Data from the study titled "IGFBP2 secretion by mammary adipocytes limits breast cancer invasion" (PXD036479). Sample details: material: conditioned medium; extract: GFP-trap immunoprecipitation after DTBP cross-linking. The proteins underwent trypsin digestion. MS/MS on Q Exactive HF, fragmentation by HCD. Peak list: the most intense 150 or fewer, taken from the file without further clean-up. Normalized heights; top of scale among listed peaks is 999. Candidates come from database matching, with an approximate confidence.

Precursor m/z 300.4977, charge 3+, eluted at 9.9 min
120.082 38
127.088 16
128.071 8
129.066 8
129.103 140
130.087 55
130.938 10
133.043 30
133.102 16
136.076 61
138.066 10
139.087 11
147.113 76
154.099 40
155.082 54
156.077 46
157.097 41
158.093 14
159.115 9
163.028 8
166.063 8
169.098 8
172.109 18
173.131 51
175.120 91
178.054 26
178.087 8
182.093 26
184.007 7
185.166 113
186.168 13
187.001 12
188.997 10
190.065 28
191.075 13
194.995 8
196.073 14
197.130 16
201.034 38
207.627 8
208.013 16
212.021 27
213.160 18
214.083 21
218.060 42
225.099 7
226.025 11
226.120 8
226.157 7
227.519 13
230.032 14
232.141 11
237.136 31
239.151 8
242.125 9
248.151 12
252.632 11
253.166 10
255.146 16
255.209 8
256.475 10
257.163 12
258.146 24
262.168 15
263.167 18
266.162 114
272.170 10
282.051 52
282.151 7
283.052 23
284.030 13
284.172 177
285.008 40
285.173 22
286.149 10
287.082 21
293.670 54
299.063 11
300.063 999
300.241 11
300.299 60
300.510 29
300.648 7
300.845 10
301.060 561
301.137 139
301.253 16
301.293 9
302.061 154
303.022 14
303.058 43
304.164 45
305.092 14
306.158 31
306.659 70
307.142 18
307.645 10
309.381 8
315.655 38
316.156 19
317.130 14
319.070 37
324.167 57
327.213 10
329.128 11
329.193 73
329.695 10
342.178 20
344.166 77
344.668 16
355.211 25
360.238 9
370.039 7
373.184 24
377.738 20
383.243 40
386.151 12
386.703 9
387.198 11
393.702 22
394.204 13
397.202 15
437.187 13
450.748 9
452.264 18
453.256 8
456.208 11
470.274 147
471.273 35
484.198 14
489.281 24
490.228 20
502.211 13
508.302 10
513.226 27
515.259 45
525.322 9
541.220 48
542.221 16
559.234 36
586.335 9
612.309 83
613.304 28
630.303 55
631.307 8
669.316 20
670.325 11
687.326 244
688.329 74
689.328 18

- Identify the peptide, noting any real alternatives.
  IVGC[Carbamidomethyl]SVHK
Assignment confidence: confident
Other candidates: none found

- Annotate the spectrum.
  y1 (147.11), y2 (284.17), y3 (383.24), y4 (470.27), y5 (630.30), y5^2 (315.66), y6 (687.33), y6^2 (344.17), y7^2 (393.70), b2 (213.16), y1-H2O (129.10), y1-NH3 (130.09), y2-H2O (266.16), y4-H2O (452.26), y5-NH3^2 (307.14), y6-H2O (669.32), a2 (185.17), internal GC[Carbamidomethyl]S-H2O (287.08), internal GC[Carbamidomethyl]S (305.09), internal SVH-H2O (306.16), internal VGC[Carbamidomethyl] (317.13), internal SVH (324.17), internal C[Carbamidomethyl]SVH (484.20), imm. C(cam) (133.04), a2 isotope (186.17), y2 isotope (285.17), y5-NH3^2 isotope (307.65), y5^2 isotope (316.16), y6^2 isotope (344.67), y7^2 isotope (394.20), y5 isotope (631.31), y6-H2O isotope (670.33), y6 isotope (688.33), y6 2nd isotope (689.33)

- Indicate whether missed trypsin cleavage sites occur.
  None were missed.

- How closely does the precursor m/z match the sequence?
  Theory gives m/z 300.4971; the error is then +2.0 ppm.